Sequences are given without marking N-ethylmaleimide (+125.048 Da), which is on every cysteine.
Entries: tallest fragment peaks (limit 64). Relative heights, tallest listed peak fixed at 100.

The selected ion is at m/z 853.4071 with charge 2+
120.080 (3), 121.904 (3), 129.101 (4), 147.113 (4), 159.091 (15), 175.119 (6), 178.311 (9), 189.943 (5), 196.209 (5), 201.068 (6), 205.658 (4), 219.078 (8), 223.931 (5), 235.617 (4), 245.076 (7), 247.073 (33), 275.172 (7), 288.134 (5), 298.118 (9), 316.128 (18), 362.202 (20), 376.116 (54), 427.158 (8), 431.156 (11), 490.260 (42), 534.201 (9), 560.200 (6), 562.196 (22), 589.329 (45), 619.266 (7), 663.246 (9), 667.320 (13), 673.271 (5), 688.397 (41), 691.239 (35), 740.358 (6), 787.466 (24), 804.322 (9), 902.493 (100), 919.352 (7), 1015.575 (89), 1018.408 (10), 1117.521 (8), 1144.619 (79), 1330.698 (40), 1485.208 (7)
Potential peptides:
1. MDEWEIDVVVGASQK, very strong
Mass error: -1.9 ppm | Cleavages seen: 12 of 14 | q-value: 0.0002 | Observed mass: 1704.800 Da | Order not shown by the fragments: M1-D2, G11-A12
Labelled peaks: 129.101 y1-H2O; 147.113 y1; 159.091 Imm-W; 219.078 a2; 245.076 int DE; 247.073 b2; 275.172 y2; 288.134 int EW-CO; 298.118 int EW-H2O; 316.128 int EW; 362.202 y3; 376.116 b3; 431.156 int DEW; 490.260 y5; 534.201 a4; 560.200 int DEWE; 562.196 b4; 589.329 y6; 663.246 a5; 688.397 y7; 691.239 b5; 787.466 y8; 804.322 b6; 902.493 y9; 919.352 b7; 1015.575 y10; 1018.408 b8; 1144.619 y11; 1330.698 y12

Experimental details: The study covers Yarrowia lipolytica and Rhodotorula toruloides. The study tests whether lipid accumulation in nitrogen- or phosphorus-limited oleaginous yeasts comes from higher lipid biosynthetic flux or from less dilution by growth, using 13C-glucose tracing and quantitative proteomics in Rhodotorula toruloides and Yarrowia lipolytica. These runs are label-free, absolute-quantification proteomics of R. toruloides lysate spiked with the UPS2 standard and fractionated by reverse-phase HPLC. Experimental condition: strain: IFO0880; material: cells; method: label-free data-dependent acquisition, Orbitrap Fusion Lumos. For digestion, trypsin was used. Fragmentation = HCD.